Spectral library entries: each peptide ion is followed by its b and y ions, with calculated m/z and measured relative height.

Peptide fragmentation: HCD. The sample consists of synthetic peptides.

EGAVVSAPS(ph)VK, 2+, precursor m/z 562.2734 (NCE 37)
147.113 | 100 (y1)
187.071 | 39 (b2)
246.181 | 13 (y2)
258.108 | 53 (b3)
357.177 | 14 (b4)
510.232 | 14 (y4)
581.269 | 7 (y5)
668.302 | 28 (y6)
767.370 | 20 (y7)
866.438 | 5 (y8)
994.497 | 6 (y10)

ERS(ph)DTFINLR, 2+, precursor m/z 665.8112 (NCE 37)
175.119 | 100 (y1)
286.151 | 25 (b2)
288.203 | 20 (y2)
402.246 | 47 (y3)
515.330 | 34 (y4)
662.398 | 42 (y5)
763.446 | 79 (y6)
816.292 | 9 (b6)
878.473 | 41 (y7)

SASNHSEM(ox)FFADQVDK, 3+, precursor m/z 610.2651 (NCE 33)
147.113 | 13 (y1)
159.076 | 31 (b2)
246.108 | 2 (b3)
262.140 | 30 (y2)
357.146 | 5 (b7^2)
361.208 | 18 (y3)
411.703 | 4 (y7^2)
430.664 | 21 (b8^2)
489.267 | 21 (y4)
497.210 | 7 (b5)
504.198 | 6 (b9^2)
584.242 | 6 (b6)
604.294 | 34 (y5)
675.331 | 100 (y6)
713.285 | 22 (b7)
735.322 | 9 (y12^2)
792.343 | 2 (y13^2)
822.399 | 45 (y7)
835.859 | 19 (y14^2)
860.320 | 39 (b8)
871.378 | 4 (y15^2)
969.468 | 19 (y8)
1007.389 | 24 (b9)
1116.503 | 2 (y9)
1154.457 | 2 (b10)
1245.546 | 2 (y10)
1332.578 | 3 (y11)

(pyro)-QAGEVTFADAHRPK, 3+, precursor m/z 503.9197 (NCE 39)
147.113 | 11 (y1)
183.076 | 61 (b2)
240.098 | 4 (b3)
244.166 | 31 (y2)
269.166 | 15 (y4^2)
304.685 | 26 (y5^2)
362.198 | 22 (y6^2)
369.140 | 25 (b4)
397.717 | 54 (y7^2)
400.267 | 31 (y3)
468.209 | 2 (b5)
471.251 | 64 (y8^2)
521.775 | 69 (y9^2)
537.326 | 44 (y4)
569.257 | 3 (b6)
571.309 | 23 (y10^2)
608.363 | 70 (y5)
664.341 | 2 (y12^2)
723.390 | 72 (y6)
794.427 | 100 (y7)
941.495 | 36 (y8)
1042.543 | 13 (y9)

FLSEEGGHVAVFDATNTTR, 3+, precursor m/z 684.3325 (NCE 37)
175.119 | 16 (y1)
261.160 | 26 (b2)
276.167 | 5 (y2)
348.192 | 5 (b3)
377.214 | 7 (y3)
429.193 | 2 (b8^2)
491.257 | 10 (y4)
592.305 | 16 (y5)
663.342 | 66 (y6)
666.339 | 7 (y12^2)
694.849 | 1 (y13^2)
723.360 | 2 (y14^2)
778.369 | 37 (y7)
787.882 | 2 (y15^2)
852.403 | 3 (y16^2)
857.379 | 5 (b8)
895.919 | 15 (y17^2)
925.437 | 63 (y8)
952.461 | 5 (y18^2)
956.447 | 3 (b9)
1024.506 | 38 (y9)
1027.484 | 4 (b10)
1095.543 | 100 (y10)
1126.553 | 2 (b11)
1194.611 | 39 (y11)
1331.670 | 3 (y12)
1388.692 | 2 (y13)
1445.713 | 4 (y14)

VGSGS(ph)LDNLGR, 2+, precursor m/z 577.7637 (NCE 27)
157.097 | 53 (b2)
175.119 | 25 (y1)
232.140 | 48 (y2)
244.129 | 18 (b3)
301.151 | 9 (b4)
345.224 | 22 (y3)
459.267 | 50 (y4)
499.719 | 34 (y9^2)
528.229 | 35 (y10^2)
574.294 | 100 (y5)
687.378 | 45 (y6)
696.260 | 8 (b7)
854.377 | 13 (y7)
911.398 | 19 (y8)
998.430 | 24 (y9)
1055.452 | 41 (y10)

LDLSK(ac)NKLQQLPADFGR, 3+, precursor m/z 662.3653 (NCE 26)
229.118 | 9 (b2)
331.666 | 24 (y6^2)
342.202 | 3 (b3)
379.209 | 8 (y3)
388.208 | 1 (y7^2)
477.785 | 1 (b8^2)
494.236 | 2 (y4)
541.814 | 6 (b9^2)
565.273 | 4 (y5)
599.340 | 2 (b5)
605.843 | 15 (b10^2)
636.857 | 2 (y11^2)
662.326 | 100 (y6)
693.878 | 7 (y12^2)
713.383 | 2 (b6)
775.410 | 10 (y7)
778.931 | 9 (y13^2)
822.447 | 26 (y14^2)
841.478 | 3 (b7)
878.989 | 15 (y15^2)
903.468 | 8 (y8)
936.502 | 12 (y16^2)
954.562 | 5 (b8)
1082.620 | 5 (b9)
1144.611 | 2 (y10)
1210.679 | 5 (b10)
1323.763 | 3 (b11)